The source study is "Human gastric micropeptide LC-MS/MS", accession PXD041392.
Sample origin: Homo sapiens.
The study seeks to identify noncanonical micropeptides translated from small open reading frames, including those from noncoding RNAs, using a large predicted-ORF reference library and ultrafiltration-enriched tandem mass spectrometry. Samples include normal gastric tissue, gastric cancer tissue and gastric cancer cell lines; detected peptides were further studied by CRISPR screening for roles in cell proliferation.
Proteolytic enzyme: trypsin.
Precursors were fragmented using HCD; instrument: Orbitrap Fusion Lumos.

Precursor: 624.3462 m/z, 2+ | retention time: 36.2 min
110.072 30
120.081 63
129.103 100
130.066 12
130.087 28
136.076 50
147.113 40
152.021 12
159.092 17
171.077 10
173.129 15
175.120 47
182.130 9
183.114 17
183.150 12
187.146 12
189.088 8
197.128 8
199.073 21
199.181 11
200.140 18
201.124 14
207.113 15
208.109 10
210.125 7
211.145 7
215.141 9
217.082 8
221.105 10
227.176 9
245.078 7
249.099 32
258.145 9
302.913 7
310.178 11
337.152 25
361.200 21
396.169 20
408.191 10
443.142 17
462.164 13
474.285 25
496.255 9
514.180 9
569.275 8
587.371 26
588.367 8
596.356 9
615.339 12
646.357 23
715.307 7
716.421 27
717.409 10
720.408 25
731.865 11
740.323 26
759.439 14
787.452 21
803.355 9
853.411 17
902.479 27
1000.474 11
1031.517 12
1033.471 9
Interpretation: QPQAIITWYK
Conf.: 90%
Chemical formula: C60H90N14O15; Monoisotopic mass: 1246.6710 Da; Mass error: +5.5 ppm; Bonds covered: 3 of 9; Precursor neutral mass: 1246.678 Da
Fragment matches:
110.072 30 unassigned
120.081 63 unassigned
129.103 100 y1-H2O
130.066 12 unassigned
130.087 28 y1-NH3
136.076 50 immonium Y
147.113 40 y1
152.021 12 unassigned
159.092 17 immonium W
171.077 10 unassigned
173.129 15 unassigned
175.120 47 unassigned
182.130 9 unassigned
183.114 17 unassigned
183.150 12 unassigned
187.146 12 unassigned
189.088 8 unassigned
197.128 8 unassigned
199.073 21 unassigned
199.181 11 unassigned
200.140 18 unassigned
201.124 14 unassigned
207.113 15 unassigned
208.109 10 b2-H2O
210.125 7 unassigned
211.145 7 unassigned
215.141 9 unassigned
217.082 8 unassigned
221.105 10 unassigned
227.176 9 unassigned
245.078 7 unassigned
249.099 32 unassigned
258.145 9 unassigned
302.913 7 unassigned
310.178 11 y2
337.152 25 b3-NH3
361.200 21 unassigned
396.169 20 unassigned
408.191 10 b4-NH3
443.142 17 unassigned
462.164 13 unassigned
474.285 25 unassigned
496.255 9 y3
514.180 9 unassigned
569.275 8 unassigned
587.371 26 unassigned
588.367 8 unassigned
596.356 9 unassigned
615.339 12 prec-H2O(2+)
646.357 23 unassigned
715.307 7 unassigned
716.421 27 unassigned
717.409 10 unassigned
720.408 25 unassigned
731.865 11 unassigned
740.323 26 unassigned
759.439 14 unassigned
787.452 21 unassigned
803.355 9 unassigned
853.411 17 unassigned
902.479 27 unassigned
1000.474 11 unassigned
1031.517 12 unassigned
1033.471 9 unassigned
Probably mixed in: ESEDAELLWR/2 at m/z 624.30, with y1 175.12, b2 217.08, y2 361.20, y3 474.29, y6 787.45, y7 902.48, y8 1031.52